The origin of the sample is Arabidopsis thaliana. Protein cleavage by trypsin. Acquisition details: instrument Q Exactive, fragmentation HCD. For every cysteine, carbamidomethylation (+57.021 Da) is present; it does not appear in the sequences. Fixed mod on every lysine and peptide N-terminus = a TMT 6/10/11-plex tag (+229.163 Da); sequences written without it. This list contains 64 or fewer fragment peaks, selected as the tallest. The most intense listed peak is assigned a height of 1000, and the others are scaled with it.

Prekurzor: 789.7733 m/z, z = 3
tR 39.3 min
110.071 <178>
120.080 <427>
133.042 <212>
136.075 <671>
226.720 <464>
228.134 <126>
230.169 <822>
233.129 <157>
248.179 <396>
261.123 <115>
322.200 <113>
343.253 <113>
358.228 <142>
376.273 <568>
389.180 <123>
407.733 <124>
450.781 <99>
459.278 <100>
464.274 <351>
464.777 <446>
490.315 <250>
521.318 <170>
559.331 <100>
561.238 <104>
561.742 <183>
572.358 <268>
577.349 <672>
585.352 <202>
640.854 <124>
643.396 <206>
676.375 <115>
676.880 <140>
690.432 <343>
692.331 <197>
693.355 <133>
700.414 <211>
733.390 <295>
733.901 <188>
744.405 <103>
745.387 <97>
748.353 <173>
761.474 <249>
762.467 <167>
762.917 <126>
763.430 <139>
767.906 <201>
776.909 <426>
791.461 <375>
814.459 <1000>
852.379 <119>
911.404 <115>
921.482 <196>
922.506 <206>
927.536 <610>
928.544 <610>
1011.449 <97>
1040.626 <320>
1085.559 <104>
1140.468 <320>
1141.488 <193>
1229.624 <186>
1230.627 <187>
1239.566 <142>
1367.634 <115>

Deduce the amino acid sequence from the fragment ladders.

With a charge of 3+, the precursor at m/z 789.7733 amounts to 2366.298 Da as a neutral molecule.

y ladder, read from the C-terminal end, beginning with water plus a proton (19.018):
y1 376.273: +357.255 = K(+229.16)
y2 490.315: +114.042 = N
y3 577.349: +87.034 = S
y4 690.432: +113.083 = L/I
y5 761.474: +71.042 = A
Gap from the last y ion to MH+: 1605.83 = a gap of unknown composition

b series | from N-terminus | start H+ (1.007):
b1 358.228: +357.221 = Q with the terminal +229.16
b2 459.278: +101.050 = T
b3 572.358: +113.080 = L/I
b4 643.396: +71.038 = A
b5 700.414: +57.018 = G
b6 814.459: +114.045 = N
b7 927.536: +113.077 = L/I
b8 1040.626: +113.090 = L/I

From b 1040.626, y 761.474 and the neutral mass: 566.21 = a gap of unknown composition

These steps get as far as QTLAGNLL[gap 566.21]ALSNK, leaving the gaps open. L is written for L/I.

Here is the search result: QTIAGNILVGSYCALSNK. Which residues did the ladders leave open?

The gap of 566.21 is VGSYC[+57.0215], calculated 566.216.
Its calculated mass is 2366.303 Da, and the precursor gives 2366.298.

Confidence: near certain, 99%
Ion assignments: b6 at 814.459, tag ion at 230.169, y3 at 577.349, immonium Y at 136.075, b7 at 927.536, b7 iso1 at 928.544, y1 at 376.273, y4 at 690.432, b8 at 1040.626, b3 at 572.358, y2 at 490.315, y5 at 761.474, immonium C(cam) at 133.042, b5 at 700.414, b4 at 643.396, y5 iso1 at 762.467, b1 at 358.228, b2 at 459.278, y3-H2O at 559.331